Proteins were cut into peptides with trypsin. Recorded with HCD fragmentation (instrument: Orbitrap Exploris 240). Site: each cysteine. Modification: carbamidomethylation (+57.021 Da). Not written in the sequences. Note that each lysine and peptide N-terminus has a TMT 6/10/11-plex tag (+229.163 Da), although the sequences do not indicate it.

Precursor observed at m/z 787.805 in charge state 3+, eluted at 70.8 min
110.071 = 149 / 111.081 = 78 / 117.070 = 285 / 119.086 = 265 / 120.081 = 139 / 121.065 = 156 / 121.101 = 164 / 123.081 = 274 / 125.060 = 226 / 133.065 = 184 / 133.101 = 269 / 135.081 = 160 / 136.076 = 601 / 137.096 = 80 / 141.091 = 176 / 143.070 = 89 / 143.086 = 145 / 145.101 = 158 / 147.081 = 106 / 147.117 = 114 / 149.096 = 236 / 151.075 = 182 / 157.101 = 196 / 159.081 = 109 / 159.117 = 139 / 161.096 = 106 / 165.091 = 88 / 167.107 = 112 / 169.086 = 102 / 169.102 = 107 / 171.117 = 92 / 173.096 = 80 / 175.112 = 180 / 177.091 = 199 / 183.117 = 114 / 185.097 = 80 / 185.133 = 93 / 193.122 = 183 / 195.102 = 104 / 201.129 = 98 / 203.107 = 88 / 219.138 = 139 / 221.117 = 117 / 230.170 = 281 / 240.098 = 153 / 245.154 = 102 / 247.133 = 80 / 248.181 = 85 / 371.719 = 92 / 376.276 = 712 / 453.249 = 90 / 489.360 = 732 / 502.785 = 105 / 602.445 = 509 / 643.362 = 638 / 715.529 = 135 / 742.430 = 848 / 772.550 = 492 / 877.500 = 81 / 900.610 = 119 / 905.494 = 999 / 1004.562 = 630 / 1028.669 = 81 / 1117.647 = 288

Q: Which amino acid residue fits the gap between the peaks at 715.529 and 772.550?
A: The difference is 57.021, which corresponds to glycine (G), residue mass 57.021.

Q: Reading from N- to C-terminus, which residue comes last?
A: Lysine, i.e. K.

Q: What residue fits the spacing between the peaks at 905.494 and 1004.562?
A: Gap: 99.068 | Match: valine (V) | Residue mass: 99.068

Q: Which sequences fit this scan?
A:
1. GIQDVYVLSEQQGLLLK 99%

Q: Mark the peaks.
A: y1 at 376.276 | y2 at 489.360 | y3 at 602.445 | y4 at 715.529 | y5 at 772.550 | y6 at 900.610 | y7 at 1028.669 | b4 at 643.362 | b5 at 742.430 | b6 at 905.494 | b7 at 1004.562 | b8 at 1117.647 | a6 at 877.500 | imm. Y at 136.076 | intact tag at 230.170

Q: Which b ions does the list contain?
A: b4, b5, b6, b7 and b8.

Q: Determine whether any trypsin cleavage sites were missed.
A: No site was missed.

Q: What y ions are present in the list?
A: y1, y2, y3, y4, y5, y6 and y7.